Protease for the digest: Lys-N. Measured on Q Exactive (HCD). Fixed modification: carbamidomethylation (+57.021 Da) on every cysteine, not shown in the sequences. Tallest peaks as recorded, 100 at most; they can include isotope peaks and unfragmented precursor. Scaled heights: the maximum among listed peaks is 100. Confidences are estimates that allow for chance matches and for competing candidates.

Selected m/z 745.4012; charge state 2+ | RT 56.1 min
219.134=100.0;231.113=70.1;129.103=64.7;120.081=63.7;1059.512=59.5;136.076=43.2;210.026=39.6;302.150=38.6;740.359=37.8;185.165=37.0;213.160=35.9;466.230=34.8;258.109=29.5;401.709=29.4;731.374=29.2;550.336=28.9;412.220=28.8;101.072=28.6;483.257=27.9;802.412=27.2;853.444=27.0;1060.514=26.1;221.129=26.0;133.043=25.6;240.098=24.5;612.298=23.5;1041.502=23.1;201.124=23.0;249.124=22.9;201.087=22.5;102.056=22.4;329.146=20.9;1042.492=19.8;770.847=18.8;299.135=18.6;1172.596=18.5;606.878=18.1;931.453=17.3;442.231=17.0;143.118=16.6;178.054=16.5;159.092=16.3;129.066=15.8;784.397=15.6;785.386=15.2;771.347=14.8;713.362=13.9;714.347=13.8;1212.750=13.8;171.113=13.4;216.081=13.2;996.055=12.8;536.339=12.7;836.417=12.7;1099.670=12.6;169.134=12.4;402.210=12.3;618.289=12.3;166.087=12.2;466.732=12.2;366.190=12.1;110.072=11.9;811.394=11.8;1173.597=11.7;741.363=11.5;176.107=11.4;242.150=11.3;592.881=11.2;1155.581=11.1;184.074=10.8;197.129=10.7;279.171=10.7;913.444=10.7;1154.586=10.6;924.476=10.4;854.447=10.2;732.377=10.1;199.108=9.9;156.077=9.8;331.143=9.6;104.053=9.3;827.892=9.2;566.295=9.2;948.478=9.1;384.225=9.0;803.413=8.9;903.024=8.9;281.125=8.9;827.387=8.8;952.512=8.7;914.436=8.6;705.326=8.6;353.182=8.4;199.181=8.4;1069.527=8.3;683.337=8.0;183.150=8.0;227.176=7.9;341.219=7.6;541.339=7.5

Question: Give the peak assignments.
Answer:
y2 +LS	219.134
b2 +FT	249.124
b6	618.289
b7 +L	731.374
b8 +A	802.412
b9 +E	931.453
b10 +Q	1059.512
b11 +L	1172.596
y2-H2O	201.124
y5-H2O	541.339
b2-H2O	231.113
b3-H2O	302.150
b7-H2O	713.362
b7-NH3	714.347
b8-H2O	784.397
b8-NH3	785.386
b9-H2O	913.444
b10-H2O	1041.502
b10-NH3	1042.492
b11-H2O	1154.586
a2	221.129
internal-PSN-H2O	281.125
internal-PSN	299.135
internal-AEQ	329.146
internal-QLV	341.219
internal-PSNL	412.220
internal-LAEQ	442.231
internal-PSNLA	483.257
internal-PSNLAE	612.298
immonium Q	101.072
immonium E	102.056
immonium F	120.081
b7 iso1	732.377
b8 iso1	803.413
b10 iso1	1060.514
b11-H2O iso1	1155.581
b11 iso1	1173.597

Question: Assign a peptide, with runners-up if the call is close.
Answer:
- FTAPSNLAEQLVLS | 0.99

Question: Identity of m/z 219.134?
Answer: mz=219.134; ion=y2; description=the last 2 residues (LS), charge 1+

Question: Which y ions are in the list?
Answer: y2.

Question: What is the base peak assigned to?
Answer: The annotation at m/z 219.134 is y2, which stands for the last 2 residues (LS), charge 1+.